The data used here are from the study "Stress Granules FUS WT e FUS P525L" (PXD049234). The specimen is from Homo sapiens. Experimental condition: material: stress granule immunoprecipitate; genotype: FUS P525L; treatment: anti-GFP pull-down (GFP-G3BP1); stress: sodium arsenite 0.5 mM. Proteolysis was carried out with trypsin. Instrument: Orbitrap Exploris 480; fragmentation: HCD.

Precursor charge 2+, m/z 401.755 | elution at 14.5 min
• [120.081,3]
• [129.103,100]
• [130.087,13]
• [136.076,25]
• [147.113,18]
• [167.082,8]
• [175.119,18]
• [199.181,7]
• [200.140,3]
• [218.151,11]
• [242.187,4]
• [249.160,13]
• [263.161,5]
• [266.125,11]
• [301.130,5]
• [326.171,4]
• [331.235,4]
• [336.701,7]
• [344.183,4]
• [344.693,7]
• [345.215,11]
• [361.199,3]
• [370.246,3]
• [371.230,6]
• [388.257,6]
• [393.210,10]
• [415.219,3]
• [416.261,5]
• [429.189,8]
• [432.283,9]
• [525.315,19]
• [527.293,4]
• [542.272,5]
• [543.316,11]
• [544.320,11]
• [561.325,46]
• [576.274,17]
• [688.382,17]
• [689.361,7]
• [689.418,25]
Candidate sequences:
* LKETLAK	99%
Molecular formula: C36H67N9O11 | Share of listed intensity explained: 57% | Backbone bonds with an ion: 6 of 6 | Precursor neutral mass: 801.495 Da | Order taken from the database: none
Peak assignments:
y1: 147.113
y2: 218.151
y3: 331.235
y4: 432.283
y5: 561.325
y6: 689.418
y6^2: 345.215
b2: 242.187
b3: 371.230
y1-18: 129.103
y1-17: 130.087
y2-18: 200.140
y5-18: 543.316
y6-17^2: 336.701
ETL-18 internal: 326.171
ETL internal: 344.183
ETLA internal: 415.219